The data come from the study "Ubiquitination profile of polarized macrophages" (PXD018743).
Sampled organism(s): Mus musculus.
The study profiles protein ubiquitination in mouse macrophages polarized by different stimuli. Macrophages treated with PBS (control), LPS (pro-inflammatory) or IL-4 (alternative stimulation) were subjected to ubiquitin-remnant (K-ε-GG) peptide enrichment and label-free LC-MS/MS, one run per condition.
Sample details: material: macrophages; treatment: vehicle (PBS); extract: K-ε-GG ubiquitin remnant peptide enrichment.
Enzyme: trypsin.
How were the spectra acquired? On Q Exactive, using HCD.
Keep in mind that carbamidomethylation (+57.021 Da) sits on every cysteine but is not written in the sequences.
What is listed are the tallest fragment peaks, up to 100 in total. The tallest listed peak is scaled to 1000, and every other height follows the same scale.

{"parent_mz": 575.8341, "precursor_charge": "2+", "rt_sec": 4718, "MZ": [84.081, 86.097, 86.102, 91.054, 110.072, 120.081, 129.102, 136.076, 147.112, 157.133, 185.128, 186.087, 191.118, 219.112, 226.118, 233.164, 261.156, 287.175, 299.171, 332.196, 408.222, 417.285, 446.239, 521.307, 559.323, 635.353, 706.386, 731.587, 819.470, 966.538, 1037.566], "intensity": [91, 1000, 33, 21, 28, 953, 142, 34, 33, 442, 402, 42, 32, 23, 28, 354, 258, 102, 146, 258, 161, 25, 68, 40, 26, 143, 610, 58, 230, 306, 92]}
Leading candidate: LAFIANLFNK
ID confidence: almost certain, 99%
Modified residues: none | Calculated monoisotopic mass: 1149.6546 Da | Precursor mass error: -0.9 ppm | Explained intensity: 89% | Bonds covered: 9 of 9 | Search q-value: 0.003 | From protein: Plastin-2 (Lcp1, Q61233) | Location: 364-373 | Cleavage: one end was not made by the enzyme | Order not fixed by the main ion series: none
Ion assignments:
84.081 imm. K-NH3
86.097 imm. L/I
120.081 imm. F
129.102 y1-H2O
147.112 y1
157.133 a2
185.128 b2
186.087 internal AN
191.118 internal AF-CO
219.112 internal AF
261.156 y2
299.171 internal IAN
332.196 b3
408.222 y3
446.239 internal FIAN
521.307 y4
635.353 y5
706.386 y6
819.470 y7
966.538 y8
1037.566 y9